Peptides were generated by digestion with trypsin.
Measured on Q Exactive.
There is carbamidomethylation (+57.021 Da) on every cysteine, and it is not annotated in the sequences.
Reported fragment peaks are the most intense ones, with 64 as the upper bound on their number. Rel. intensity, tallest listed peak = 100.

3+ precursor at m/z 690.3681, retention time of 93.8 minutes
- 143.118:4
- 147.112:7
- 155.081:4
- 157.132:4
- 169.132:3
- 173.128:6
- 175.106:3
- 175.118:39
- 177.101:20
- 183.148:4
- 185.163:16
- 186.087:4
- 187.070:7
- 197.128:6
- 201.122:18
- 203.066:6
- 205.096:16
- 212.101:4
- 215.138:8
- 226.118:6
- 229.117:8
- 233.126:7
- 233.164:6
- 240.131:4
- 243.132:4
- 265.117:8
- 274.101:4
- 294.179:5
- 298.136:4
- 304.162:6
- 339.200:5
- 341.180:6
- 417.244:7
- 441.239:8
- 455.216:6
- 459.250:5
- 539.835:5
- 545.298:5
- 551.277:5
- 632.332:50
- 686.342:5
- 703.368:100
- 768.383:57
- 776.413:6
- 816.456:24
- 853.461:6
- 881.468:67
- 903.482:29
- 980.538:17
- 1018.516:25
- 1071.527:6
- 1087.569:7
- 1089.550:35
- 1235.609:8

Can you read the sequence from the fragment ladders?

Neutral mass 2068.082 Da (precursor m/z 690.3681, 3+).

The y series is read from the C-terminus and starts from water plus a proton (19.018):
y1 175.118: +156.100 = R
y2 304.162: +129.044 = E
y3 417.244: +113.082 = L/I
y4 545.298: +128.054 = Q
y5 632.332: +87.034 = S
y6 703.368: +71.036 = A
y7 816.456: +113.088 = L/I
y8 903.482: +87.026 = S
y9 1018.516: +115.034 = D
y10 1089.550: +71.034 = A
Taking the last y ion from MH+ leaves 979.54 = a gap that this step does not resolve

With a proton (1.007) as the starting point, the b ladder from the N-terminus reads:
b ion 768.383: +767.376 = a gap that this step does not resolve
b ion 881.468: +113.085 = L/I
b ion 980.538: +99.070 = V

From these steps alone: <gap 767.376>LVADSLASQLER. Leu and Ile weigh the same, so both are written L.

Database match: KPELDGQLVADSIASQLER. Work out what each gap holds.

The gap of 767.376 is KPELDGQ, calculated 767.381.
Calculated mass 2068.080 Da; observed 2068.082 Da.

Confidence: 99%
Fragment matches:
* 173.128 = internal SI-CO
* 175.118 = y1
* 186.087 = internal GQ
* 187.070 = internal AD
* 201.122 = internal SI
* 203.066 = internal DS
* 215.138 = internal EL-CO
* 229.117 = internal LD
* 243.132 = internal EL
* 274.101 = internal ADS
* 304.162 = y2
* 417.244 = y3
* 441.239 = b8++
* 545.298 = y4
* 632.332 = y5
* 686.342 = y6-NH3
* 703.368 = y6
* 768.383 = b7
* 816.456 = y7
* 881.468 = b8
* 903.482 = y8
* 980.538 = b9
* 1018.516 = y9
* 1071.527 = y10-H2O
* 1089.550 = y10
* 1235.609 = b12-H2O